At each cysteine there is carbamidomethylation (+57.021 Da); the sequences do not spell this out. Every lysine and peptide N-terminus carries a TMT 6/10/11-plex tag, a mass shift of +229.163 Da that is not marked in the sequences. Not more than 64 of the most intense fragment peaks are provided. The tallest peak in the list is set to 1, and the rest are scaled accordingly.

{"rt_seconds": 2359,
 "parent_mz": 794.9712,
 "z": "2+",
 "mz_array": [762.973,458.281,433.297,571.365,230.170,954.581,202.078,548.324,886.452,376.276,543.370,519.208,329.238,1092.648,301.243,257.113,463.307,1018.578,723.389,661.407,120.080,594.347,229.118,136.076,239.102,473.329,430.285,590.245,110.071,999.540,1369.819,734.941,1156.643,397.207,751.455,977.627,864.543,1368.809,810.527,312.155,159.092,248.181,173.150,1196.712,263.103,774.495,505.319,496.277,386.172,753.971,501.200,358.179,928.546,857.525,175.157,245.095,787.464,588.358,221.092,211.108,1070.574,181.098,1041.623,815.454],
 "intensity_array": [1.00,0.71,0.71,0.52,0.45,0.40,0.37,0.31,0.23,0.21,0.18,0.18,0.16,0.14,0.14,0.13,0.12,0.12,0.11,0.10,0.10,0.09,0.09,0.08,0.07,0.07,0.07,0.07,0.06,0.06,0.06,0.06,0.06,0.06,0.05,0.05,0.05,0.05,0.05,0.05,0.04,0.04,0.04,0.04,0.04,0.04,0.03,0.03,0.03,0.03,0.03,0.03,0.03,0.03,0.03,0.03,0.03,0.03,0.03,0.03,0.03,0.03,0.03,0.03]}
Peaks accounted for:
- internal IN(deam), 229.12
- cleaved tag, 230.17
- internal PM(ox), 245.10
- a1, 301.24
- b1, 329.24
- internal IPM(ox), 358.18
- y1, 376.28
- a2, 430.29
- y2, 433.30
- b2, 458.28
- a3, 543.37
- y3, 548.32
- b3, 571.37
- y4, 661.41
- b5-CH4SO, 751.46
- parent-CH4SO++, 762.97
- y5, 774.50
- b5, 815.45
- y6-CH4SO, 857.53
- b6-CH4SO, 864.54
- y7-CH4SO, 954.58
- b7-CH4SO, 977.63
- y7, 1018.58
- b7, 1041.62
- b8-CH4SO, 1092.65
- b8, 1156.64
- y9-CH4SO, 1196.71
Rank 1: VEIPM(ox)IIN(deam)GK (confidence 98%)
Calculated monoisotopic mass: 1587.9312 Da
Precursor mass error: -2.1 ppm
Intensity explained: 69%
Bond coverage: 8 of 9
Neutral mass: 1587.928 Da

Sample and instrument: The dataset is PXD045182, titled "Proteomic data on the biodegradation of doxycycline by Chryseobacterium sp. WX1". This sample is of Chryseobacterium sp. P567 origin. Conditions of this sample: strain: WX1; material: cells; time: 24 h; medium: doxycycline degradation medium. Peptides were produced with trypsin as the protease. Spectra were recorded on Orbitrap Exploris 480 using HCD fragmentation.